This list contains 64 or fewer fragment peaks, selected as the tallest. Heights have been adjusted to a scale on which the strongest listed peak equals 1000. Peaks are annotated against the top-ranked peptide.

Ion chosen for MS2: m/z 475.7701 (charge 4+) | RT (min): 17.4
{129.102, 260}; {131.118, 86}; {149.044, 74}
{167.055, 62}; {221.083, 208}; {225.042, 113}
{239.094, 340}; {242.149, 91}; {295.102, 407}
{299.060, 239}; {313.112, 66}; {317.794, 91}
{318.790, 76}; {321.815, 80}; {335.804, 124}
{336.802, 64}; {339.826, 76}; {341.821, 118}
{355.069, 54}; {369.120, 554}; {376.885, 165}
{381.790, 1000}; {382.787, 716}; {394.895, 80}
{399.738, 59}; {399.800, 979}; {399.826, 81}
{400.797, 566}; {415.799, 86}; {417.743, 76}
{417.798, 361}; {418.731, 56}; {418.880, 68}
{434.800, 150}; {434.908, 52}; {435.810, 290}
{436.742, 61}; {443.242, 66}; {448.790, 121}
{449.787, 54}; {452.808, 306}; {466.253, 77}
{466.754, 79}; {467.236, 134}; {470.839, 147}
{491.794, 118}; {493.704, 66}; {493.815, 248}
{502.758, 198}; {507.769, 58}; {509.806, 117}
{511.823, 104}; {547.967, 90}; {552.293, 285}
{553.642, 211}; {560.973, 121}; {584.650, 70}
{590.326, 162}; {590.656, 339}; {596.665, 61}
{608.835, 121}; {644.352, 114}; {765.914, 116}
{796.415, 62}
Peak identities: y10 2+ = 552.293; y15 3+ = 553.642; y9 2+ = 502.758; y8 2+ = 467.236; y11 2+ = 608.835; y14 2+ = 765.914; y12 2+ = 644.352; b2 = 242.149; y7 = 796.415
Interpretation: IQKDKAIVAHNRHGNKA [90%]
Modified residues: none
Mass error: -2.0 ppm
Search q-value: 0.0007
Order not shown by the fragments: I1-Q2, D4-K5, N11-A17

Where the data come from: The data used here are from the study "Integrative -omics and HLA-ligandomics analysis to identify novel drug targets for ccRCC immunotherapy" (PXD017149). Taxon: Homo sapiens. Prep note: protease digestion skipped. The peptide ions were fragmented by HCD; the mass spectrometer was LTQ Orbitrap.